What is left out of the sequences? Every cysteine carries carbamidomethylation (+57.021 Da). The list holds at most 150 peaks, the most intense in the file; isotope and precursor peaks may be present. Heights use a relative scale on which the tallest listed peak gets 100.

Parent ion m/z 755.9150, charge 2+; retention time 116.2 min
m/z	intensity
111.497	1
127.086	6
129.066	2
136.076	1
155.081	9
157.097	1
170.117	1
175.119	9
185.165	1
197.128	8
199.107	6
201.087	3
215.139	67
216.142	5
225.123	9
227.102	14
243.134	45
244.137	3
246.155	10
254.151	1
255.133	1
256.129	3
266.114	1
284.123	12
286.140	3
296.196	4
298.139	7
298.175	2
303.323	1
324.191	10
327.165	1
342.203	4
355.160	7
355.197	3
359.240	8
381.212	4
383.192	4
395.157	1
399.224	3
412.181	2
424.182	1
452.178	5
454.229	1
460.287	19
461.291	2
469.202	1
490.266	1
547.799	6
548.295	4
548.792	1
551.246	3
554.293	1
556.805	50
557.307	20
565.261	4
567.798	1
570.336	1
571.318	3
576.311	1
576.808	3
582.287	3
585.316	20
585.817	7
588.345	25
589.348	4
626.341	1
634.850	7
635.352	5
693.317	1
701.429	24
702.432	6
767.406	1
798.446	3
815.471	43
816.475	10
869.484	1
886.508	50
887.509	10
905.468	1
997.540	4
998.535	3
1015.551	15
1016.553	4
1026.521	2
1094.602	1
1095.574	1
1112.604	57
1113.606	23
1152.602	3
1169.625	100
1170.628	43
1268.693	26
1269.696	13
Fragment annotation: y1 (175.119), y2 (246.155), y3 (359.240), y4 (460.287), y5 (588.345), y6 (701.429), y7 (815.471), y8 (886.508), y9 (1015.551), y10 (1112.604), y10++ (556.805), y11 (1169.625), y11++ (585.316), y12 (1268.693), y12++ (634.850), b2 (243.134), b3 (342.203), b4 (399.224), y5-H2O (570.336), y5-NH3 (571.318), y7-NH3 (798.446), y8-NH3 (869.484), y9-H2O (997.540), y10-H2O (1094.602), y10-NH3 (1095.574), y10-H2O++ (547.799), y11-H2O++ (576.311), y11-NH3++ (576.808), y12-NH3++ (626.341), b2-H2O (225.123), b3-H2O (324.191), b4-H2O (381.212), b9-H2O (905.468), a2 (215.139), internal GP-CO (127.086), internal GP (155.081), internal VG (157.097), internal PE-CO (199.107), internal EA (201.087), internal PE (227.102), internal VGP (254.151), internal GPE-H2O (266.114), internal GPE (284.123), internal PEA (298.139), internal GPEA (355.160), internal VGPE (383.192), internal PEAN (412.181), a2 13C (216.142), b2 13C (244.137), y4 13C (461.291), y10++ 13C (557.307), y11++ 13C (585.817), y5 13C (589.348), y12++ 13C (635.352), y6 13C (702.432), y7 13C (816.475), y8 13C (887.509), y9-H2O 13C (998.535), y9 13C (1016.553), y10 13C (1113.606), y11 13C (1170.628), y12 13C (1269.696)
Rank 1: EIVGPEANLQTLAR
Assignment confidence: 0.99
Lower-ranked matches: none
Molecular formula: C65H111N19O22; Error: +0.2 ppm; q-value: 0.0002; Stretches of unproven order: E1-I2

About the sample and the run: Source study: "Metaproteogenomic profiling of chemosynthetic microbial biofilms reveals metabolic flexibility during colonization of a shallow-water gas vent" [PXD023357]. The sample: organism: microbial mat metagenome (Epsilon- and Gammaproteobacteria); material: filamentous microbial biofilm; setting: shallow-water marine gas vent, about 3 m depth; extract: total protein, Laemmli buffer and urea, in-gel trypsin digest; method: label-free nanoLC-MS/MS, C18, Q Exactive HF, data-dependent acquisition. Peptides were generated by digestion with trypsin.